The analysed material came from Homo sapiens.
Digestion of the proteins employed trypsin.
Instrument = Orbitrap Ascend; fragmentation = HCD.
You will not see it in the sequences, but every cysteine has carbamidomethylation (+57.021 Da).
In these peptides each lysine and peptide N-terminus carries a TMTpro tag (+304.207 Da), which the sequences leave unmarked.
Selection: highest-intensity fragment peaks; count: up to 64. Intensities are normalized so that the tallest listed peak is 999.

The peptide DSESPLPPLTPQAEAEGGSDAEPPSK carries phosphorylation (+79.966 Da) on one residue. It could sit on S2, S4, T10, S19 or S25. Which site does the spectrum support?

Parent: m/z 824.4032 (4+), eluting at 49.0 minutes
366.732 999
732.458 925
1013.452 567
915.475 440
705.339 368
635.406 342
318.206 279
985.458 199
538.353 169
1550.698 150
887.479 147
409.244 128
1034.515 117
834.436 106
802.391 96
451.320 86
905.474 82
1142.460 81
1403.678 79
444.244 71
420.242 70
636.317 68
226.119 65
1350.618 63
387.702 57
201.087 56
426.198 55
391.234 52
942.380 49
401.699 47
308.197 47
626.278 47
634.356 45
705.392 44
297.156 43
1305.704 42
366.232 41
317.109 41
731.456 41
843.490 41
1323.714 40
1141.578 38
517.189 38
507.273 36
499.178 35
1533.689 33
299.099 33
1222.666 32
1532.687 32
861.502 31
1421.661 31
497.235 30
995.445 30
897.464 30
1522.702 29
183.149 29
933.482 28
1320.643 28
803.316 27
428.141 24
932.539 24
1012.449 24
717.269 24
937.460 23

The modification is on S4: DSES[Phospho]PLPPLTPQAEAEGGSDAEPPSK. Localization to S4 is in line with b2 at 507.273 and b3 at 636.317; localization to S2 is not. A modification at S4 accounts for b6 at 1013.452, y20^2+ at 1141.578 and b9 at 1320.643, whereas one at T10 does not. The evidence from b6 at 1013.452, y20^2+ at 1141.578 and b9 at 1320.643 fits S4 and not S19.

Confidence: confident, 99%
Ions assigned:
ion	m/z
internal AE	201.087
internal PQ	226.119
internal PQA	297.156
internal PLP	308.197
internal GGSD	317.109
y3^2+	318.206
y4^2+	366.732
internal PPLT	409.244
b1	420.242
internal PQAE	426.198
y1	451.320
internal PQAEA	497.235
b2	507.273
y2	538.353
internal PQAEAE	626.278
internal PPLTPQ	634.356
y3	635.406
b3	636.317
b4-H3PO4	705.339
y4	732.458
b5-H3PO4	802.391
b4	803.316
y5-H2O	843.490
y5	861.502
b6-H3PO4	915.475
y6	932.539
y16^2+	937.460
a6	985.458
b6-H2O	995.445
b6	1013.452
y20^2+	1141.578
b9-H3PO4	1222.666
b9	1320.643
b10-H3PO4	1323.714
b10-H2O	1403.678